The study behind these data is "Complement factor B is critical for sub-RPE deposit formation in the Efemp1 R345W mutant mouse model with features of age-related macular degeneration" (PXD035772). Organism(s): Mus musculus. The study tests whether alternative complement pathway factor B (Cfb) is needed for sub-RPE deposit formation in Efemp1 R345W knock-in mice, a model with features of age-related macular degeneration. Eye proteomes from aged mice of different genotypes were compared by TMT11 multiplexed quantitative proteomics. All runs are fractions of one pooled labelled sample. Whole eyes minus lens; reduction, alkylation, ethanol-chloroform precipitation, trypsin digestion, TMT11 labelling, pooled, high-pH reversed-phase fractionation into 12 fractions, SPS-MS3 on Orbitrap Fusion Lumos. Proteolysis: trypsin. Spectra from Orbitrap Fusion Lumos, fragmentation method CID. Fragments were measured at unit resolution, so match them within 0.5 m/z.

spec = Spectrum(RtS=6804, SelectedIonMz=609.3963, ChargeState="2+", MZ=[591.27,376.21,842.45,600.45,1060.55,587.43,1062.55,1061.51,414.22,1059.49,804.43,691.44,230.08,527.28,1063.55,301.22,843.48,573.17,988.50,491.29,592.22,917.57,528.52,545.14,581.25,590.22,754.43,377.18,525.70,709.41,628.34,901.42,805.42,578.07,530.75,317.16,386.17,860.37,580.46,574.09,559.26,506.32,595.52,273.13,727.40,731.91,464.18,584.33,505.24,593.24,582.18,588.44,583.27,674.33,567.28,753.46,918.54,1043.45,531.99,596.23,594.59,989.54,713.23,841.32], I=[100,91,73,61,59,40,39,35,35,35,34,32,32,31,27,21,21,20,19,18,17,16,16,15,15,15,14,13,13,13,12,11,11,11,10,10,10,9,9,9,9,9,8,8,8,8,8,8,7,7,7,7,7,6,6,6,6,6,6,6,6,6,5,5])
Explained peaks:
ion	m/z
y1	376.21
y2	491.29
y3	590.22
y4	691.44
y5	804.43
y6	917.57
b1	301.22
b2	414.22
b3	527.28
b4	628.34
b5	727.40
b6	842.45
y4-NH3	674.33
b5-H2O	709.41
a1	273.13
a2	386.17
prec-H2O^2	600.45
y1 M+1	377.18
y5 M+1	805.42
b6 M+1	843.48
y6 M+1	918.54
Peptide: (+229.16)-AILTVDK(+229.16) (probable, 95%)
Modifications: a TMT 6/10/11-plex tag on the N-terminus and a TMT 6/10/11-plex tag on K7
Formula: C50[13C]8H102N10[15N]2O15
Calculated monoisotopic mass: 1216.7797 Da
Mass error: -1.3 ppm
Share of listed intensity explained: 43%
Observed mass: 1216.778 Da
Residues the ladder does not order: none